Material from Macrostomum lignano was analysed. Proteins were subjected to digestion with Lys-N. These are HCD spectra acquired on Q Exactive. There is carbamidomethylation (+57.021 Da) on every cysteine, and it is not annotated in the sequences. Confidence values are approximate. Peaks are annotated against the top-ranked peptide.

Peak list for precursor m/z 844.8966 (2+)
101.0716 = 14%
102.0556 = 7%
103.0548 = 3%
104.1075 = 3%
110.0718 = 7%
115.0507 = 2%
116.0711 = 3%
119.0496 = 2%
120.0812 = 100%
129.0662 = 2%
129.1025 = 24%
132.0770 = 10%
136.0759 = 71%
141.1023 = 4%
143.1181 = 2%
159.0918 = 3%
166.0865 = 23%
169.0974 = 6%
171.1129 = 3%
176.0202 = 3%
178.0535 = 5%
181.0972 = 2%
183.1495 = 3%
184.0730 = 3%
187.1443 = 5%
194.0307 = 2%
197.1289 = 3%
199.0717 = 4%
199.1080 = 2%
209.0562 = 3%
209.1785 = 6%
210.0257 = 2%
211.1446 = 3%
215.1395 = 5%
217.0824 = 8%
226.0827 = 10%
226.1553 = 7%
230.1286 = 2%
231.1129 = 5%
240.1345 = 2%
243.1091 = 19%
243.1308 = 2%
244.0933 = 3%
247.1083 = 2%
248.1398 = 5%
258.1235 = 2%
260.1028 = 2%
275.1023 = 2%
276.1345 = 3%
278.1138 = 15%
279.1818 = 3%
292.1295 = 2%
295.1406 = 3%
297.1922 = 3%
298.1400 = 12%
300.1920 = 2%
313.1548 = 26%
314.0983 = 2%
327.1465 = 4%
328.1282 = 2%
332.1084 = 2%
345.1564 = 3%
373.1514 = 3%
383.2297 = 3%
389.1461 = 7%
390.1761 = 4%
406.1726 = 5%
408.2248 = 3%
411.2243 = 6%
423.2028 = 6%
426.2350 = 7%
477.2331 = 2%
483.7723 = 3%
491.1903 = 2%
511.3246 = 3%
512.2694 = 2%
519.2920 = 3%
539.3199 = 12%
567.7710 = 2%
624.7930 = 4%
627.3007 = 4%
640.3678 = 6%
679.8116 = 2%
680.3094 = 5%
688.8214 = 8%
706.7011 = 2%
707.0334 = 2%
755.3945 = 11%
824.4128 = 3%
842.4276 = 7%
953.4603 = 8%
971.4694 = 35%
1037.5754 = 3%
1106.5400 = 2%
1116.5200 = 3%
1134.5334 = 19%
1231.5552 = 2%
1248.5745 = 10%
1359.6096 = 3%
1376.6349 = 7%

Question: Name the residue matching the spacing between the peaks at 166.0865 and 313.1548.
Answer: The gap is 147.0683, which matches phenylalanine (F), residue mass 147.0684.

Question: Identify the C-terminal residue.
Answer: Phenylalanine (F)

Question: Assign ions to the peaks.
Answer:
* 120.0812 = immonium F
* 136.0759 = immonium Y
* 971.4694 = b(9)
* 313.1548 = y(2)
* 166.0865 = y(1)
* 1134.5334 = b(10)
* 243.1091 = int NQ
* 278.1138 = int YN
* 101.0716 = immonium Q
* 539.3199 = b(5)
* 298.1400 = int PAE
* 755.3945 = b(7)
* 1248.5745 = b(11)
* 688.8214 = b(12)^2
* 953.4603 = b(9)-18
* 217.0824 = int TD
* 426.2350 = b(4)
* 1376.6349 = b(12)
* 842.4276 = b(8)
* 102.0556 = immonium E
* 226.1553 = b(2)
* 423.2028 = y(3)-18
* 411.2243 = int PAEI
* 640.3678 = b(6)
* 169.0974 = int PA
* 406.1726 = int YNQ
* 248.1398 = int QF-28
* 187.1443 = int IT-28
* 680.3094 = b(12)-17^2
* 215.1395 = int IT
* 627.3007 = int PAEITD
* 199.0717 = int TD-18
* 390.1761 = int NQF
* 624.7930 = b(11)^2
* 141.1023 = int PA-28
* 276.1345 = int QF
* 1116.5200 = b(10)-18
* 297.1922 = b(3)
* 197.1289 = int IT-18
* 511.3246 = a(5)
* 279.1818 = b(3)-18
* 1359.6096 = b(12)-17
* 824.4128 = b(8)-18
* 408.2248 = b(4)-18
* 1231.5552 = b(11)-17
* 477.2331 = b(9)-18^2
* 1106.5400 = a(10)
* 512.2694 = int PAEIT
* 567.7710 = b(10)^2
* 679.8116 = b(12)-18^2
* 314.0983 = int DSE-18
* 332.1084 = int DSE

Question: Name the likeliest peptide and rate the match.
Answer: KPAEITDSEYNQFF
Estimated confidence: secure

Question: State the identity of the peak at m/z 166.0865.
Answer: The ion y(1) gives the peak at m/z 166.0865; it corresponds to the last residue (F), charge 1+.

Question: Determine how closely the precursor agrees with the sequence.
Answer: The calculated m/z is 844.8938, so the error is +3.4 ppm.

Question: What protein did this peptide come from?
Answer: Histidine kinase/HSP90-like ATPase domain-containing protein (BOX15_Mlig026879g2, A0A267DKT5), residues 347 to 360; number of other genes with the same peptide: 6.